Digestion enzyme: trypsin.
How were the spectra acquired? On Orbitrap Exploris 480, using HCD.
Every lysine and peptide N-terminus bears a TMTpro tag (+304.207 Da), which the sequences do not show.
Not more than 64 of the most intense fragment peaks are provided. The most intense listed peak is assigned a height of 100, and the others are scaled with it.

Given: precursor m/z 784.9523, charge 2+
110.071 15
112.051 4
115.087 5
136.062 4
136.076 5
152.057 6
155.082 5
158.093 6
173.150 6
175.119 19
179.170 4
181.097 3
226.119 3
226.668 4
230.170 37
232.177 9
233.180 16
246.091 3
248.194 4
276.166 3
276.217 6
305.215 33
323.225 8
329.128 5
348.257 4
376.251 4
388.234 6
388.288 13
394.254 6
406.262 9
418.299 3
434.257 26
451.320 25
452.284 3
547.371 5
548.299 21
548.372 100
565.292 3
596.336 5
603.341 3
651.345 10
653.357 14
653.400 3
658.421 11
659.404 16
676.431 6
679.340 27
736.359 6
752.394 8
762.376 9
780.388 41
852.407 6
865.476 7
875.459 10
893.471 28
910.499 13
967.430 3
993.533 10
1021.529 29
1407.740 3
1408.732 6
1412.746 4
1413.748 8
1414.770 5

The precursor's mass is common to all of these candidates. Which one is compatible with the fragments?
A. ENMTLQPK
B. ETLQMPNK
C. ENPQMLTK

Best fit: A

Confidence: almost certain, 99%
Ions assigned:
mz,ion
226.119,QP internal
246.091,NM internal
305.215,tag ion
406.262,a1
434.257,b1
451.320,y1
548.299,b2
548.372,y2
651.345,a3
658.421,y3-H2O
659.404,y3-NH3
676.431,y3
679.340,b3
752.394,a4
762.376,b4-H2O
780.388,b4
865.476,a5
875.459,b5-H2O
893.471,b5
993.533,a6
1021.529,b6